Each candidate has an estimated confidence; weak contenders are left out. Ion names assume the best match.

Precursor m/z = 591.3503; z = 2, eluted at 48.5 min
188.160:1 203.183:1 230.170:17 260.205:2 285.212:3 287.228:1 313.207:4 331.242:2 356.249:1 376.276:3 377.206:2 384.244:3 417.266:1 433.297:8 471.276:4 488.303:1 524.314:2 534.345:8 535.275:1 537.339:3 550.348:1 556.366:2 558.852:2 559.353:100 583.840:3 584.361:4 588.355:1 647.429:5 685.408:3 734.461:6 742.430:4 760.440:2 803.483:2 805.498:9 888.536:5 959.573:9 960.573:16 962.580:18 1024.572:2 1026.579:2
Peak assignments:
| m/z | ion |
|---|---|
| 376.276 | y1+ |
| 433.297 | y2+ |
| 534.345 | y3+ |
| 647.429 | y4+ |
| 734.461 | y5+ |
| 805.498 | y6+ |
| 377.206 | b1+ |
| 535.275 | b3+ |
| 384.244 | b2-CH4SO+ |
| 471.276 | b3-CH4SO+ |
| 584.361 | b4-CH4SO+ |
| 685.408 | b5-CH4SO+ |
| 742.430 | b6-CH4SO+ |
| 559.353 | prec-CH4SO++ |
| 230.170 | cleaved tag |
Sequence: (+229.16)-M(+15.99)ASLTGK(+229.16)
Match confidence: 99%
Mods: a TMT 6/10/11-plex tag on the N-terminus, oxidation on M1 and a TMT 6/10/11-plex tag on K7; Precursor error: -2.6 ppm; Share of listed intensity explained: 67%; Cleavages seen: 6 of 6; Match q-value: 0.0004; From protein: Glycerol-3-phosphate dehydrogenase (Gpo1, Q7K569); Protein positions: 506-512; Taxon: Drosophila melanogaster; Precursor neutral mass: 1180.686 Da

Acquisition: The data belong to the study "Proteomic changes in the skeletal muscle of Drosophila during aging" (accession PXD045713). The biological source of the sample is Drosophila melanogaster. Recorded for this sample: run type: fraction series; strain: w1118; material: thorax (skeletal muscle), male; mixed conditions: age 1 week and 8 weeks; fraction: 8. Digestion protease: trypsin. Fragmentation was carried out by HCD, with Orbitrap Fusion as the instrument.